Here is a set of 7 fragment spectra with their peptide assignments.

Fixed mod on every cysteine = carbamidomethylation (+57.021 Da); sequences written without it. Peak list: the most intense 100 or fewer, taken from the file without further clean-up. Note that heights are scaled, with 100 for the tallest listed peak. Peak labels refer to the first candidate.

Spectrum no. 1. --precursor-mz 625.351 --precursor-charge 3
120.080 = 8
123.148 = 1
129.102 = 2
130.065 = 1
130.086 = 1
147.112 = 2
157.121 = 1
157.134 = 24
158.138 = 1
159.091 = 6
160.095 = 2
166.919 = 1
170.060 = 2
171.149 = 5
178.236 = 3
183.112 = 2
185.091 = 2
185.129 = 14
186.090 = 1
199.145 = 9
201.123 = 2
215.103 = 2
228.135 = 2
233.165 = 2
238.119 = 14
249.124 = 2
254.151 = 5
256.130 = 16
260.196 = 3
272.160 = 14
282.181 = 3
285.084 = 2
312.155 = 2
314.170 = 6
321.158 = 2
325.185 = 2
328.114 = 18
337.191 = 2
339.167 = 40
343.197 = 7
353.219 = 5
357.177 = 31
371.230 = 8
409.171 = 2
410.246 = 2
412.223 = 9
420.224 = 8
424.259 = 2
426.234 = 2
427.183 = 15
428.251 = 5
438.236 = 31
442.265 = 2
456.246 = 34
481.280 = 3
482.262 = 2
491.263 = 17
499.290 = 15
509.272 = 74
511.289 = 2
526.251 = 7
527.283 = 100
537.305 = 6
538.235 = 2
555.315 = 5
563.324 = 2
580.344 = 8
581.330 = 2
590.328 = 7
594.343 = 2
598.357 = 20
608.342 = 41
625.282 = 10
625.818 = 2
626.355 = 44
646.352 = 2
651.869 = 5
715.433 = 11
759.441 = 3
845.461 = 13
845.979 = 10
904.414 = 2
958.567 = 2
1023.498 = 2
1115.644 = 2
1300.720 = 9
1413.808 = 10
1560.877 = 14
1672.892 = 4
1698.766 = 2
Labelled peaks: 147.11 (y1 +K), 260.20 (y2 +I), 715.43 (y7), 1115.64 (y11), 1300.72 (y13 +NA), 1413.81 (y14 +L), 1560.88 (y15 +F), 845.46 (y16++ +E), 185.13 (b2 +AL), 314.17 (b3 +E), 129.10 (y1-H2O), 130.09 (y1-NH3), 1672.89 (y16-NH3), 157.13 (a2), 120.08 (imm(F)), 158.14 (a2 isotope)
Top hit: ALEFLNAGTNKPTASVIK 90%
Neutral mass: 1873.031 Da

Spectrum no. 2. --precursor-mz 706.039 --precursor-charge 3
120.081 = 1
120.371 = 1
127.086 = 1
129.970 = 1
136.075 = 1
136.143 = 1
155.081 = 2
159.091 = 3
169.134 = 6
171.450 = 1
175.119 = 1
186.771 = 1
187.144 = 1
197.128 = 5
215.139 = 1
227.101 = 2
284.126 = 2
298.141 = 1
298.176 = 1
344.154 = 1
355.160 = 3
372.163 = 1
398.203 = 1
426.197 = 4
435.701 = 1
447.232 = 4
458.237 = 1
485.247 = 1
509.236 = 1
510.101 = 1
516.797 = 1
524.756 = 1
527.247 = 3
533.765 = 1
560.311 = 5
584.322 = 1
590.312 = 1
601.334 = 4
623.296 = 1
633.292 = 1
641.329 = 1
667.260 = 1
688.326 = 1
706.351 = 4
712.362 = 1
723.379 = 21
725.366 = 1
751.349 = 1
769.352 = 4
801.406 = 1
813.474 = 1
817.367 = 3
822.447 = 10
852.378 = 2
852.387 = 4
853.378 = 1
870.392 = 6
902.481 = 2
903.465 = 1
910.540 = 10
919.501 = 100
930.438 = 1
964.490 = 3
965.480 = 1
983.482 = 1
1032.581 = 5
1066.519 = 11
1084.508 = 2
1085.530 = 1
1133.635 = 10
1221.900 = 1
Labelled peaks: 175.12 (y1 +R), 447.23 (y4 +NSA), 560.31 (y5 +L), 723.38 (y6 +Y), 822.45 (y7 +V), 919.50 (y8 +P), 1032.58 (y9 +L), 516.80 (y9++), 1133.64 (y10 +T), 155.08 (b2 +GP), 284.13 (b3 +E), 355.16 (b4 +A), 426.20 (b5 +A), 527.25 (b6 +T), 769.35 (b9 +GGQ), 870.39 (b10 +T), 983.48 (b11 +L), 1084.51 (b12 +T), 902.48 (y8-NH3), 509.24 (b6-H2O), 751.35 (b9-H2O), 852.39 (b10-H2O), 965.48 (b11-H2O), 1066.52 (b12-H2O), 127.09 (a2), 398.20 (a5), 169.13 (internal-PV-CO), 187.14 (internal-TL-CO), 197.13 (internal-PV), 215.14 (internal-TL), 227.10 (internal-PE), 298.14 (internal-PEA), 344.15 (internal-TGGQ), 136.08 (imm(Y))
Top hit: GPEAATGGQTLTLPVYLNSAR 99%
Neutral mass: 2115.095 Da

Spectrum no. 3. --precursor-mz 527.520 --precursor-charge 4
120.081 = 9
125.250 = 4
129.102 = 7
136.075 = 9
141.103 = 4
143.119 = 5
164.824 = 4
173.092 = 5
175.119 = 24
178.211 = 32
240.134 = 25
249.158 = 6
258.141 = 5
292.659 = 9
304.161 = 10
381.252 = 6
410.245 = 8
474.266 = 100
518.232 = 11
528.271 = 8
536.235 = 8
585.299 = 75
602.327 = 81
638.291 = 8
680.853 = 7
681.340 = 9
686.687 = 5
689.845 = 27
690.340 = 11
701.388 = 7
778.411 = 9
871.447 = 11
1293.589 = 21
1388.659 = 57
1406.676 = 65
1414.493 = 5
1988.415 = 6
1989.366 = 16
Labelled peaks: 175.12 (y1 +R), 304.16 (y2 +E), 474.27 (y4 +GL), 602.33 (y5 +Q), 701.39 (y6 +V), 258.14 (b2 +EK), 536.24 (b4 +YD), 1293.59 (b11), 1406.68 (b12 +L), 585.30 (y5-NH3), 292.66 (y5-H2O++), 240.13 (b2-H2O), 518.23 (b4-H2O), 638.29 (b11-H2O++), 1388.66 (b12-H2O), 120.08 (imm(F)), 136.08 (imm(Y))
Top hit: EKYDPNGFRDALVQGLER 90%
Neutral mass: 2106.051 Da

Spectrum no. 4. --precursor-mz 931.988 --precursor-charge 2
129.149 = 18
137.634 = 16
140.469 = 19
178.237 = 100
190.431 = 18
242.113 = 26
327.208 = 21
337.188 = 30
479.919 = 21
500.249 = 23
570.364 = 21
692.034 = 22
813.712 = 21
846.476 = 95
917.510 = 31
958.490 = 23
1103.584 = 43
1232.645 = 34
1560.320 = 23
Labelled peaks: 846.48 (y7), 917.51 (y8 +A), 1103.58 (y9 +W), 1232.65 (y10 +E), 242.11 (b3 +SGP), 337.19 (b4-H2O), 500.25 (b5-H2O)
Top hit: SGPLYLEWAPENVFIK 90%
Neutral mass: 1861.961 Da

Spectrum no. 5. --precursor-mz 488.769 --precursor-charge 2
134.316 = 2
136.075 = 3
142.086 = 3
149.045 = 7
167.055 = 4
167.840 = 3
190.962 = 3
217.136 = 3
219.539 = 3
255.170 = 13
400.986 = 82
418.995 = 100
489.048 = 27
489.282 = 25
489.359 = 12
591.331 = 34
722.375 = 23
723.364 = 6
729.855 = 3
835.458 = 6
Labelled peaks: 591.33 (y5), 722.38 (y6 +M), 835.46 (y7 +L), 142.09 (b1 +[+42.0106]-V), 255.17 (b2 +L)
Top hit: [+42.0106]-VLMTMIAR 90%
Neutral mass: 975.523 Da

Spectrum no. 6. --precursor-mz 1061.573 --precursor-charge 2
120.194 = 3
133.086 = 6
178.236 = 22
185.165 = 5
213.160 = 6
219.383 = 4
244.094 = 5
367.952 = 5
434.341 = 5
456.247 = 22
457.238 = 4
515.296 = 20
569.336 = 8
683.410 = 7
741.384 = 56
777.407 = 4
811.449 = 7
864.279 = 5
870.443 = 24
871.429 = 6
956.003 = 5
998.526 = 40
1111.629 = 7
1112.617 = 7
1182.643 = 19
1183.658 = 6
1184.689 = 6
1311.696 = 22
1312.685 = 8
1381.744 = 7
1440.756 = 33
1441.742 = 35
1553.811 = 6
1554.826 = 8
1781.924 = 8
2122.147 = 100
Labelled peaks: 515.30 (y5), 741.38 (y7 +PE), 870.44 (y8 +E), 998.53 (y9 +K), 1111.63 (y10 +L), 1182.64 (y11 +A), 1311.70 (y12 +E), 1440.76 (y13 +E), 1553.81 (y14 +I), 777.41 (y14++), 1781.92 (y16 +DL), 213.16 (b2 +IV), 456.25 (b4 +QD), 569.34 (b5 +L), 811.45 (b7 +IE), 1381.74 (b12), 185.17 (a2), 2122.15 (precursor), 244.09 (internal-QD), 1554.83 (y14 isotope)
Top hit: IVQDLIEEALKEPEPAATR 99%
Neutral mass: 2121.131 Da

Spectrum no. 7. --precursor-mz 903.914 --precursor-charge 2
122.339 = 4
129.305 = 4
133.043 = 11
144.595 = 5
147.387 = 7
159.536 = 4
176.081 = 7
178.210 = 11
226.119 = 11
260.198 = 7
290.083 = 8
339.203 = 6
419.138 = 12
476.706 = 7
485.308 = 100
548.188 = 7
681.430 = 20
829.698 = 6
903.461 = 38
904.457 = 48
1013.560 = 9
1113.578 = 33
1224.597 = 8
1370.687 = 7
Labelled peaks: 260.20 (y2 +LK), 485.31 (y4 +PQ), 681.43 (y6 +PV), 1113.58 (y10), 1370.69 (y12 +EQ), 419.14 (b3-H2O), 548.19 (b4-H2O), 226.12 (internal-PQ), 290.08 (internal-CE), 339.20 (internal-PQL), 133.04 (imm(C(cam)))
Top hit: EFCEQTSDEPVPQLK 90%
Neutral mass: 1805.813 Da

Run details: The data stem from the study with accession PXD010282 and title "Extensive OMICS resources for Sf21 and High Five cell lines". The study covers Spodoptera frugiperda and Trichoplusia ni. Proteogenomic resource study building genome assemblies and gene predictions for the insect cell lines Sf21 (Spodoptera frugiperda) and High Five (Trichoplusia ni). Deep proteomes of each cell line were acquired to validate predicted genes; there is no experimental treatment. The proteins underwent trypsin digestion. Fragments with a clear isotope pattern were recalculated as singly charged ions.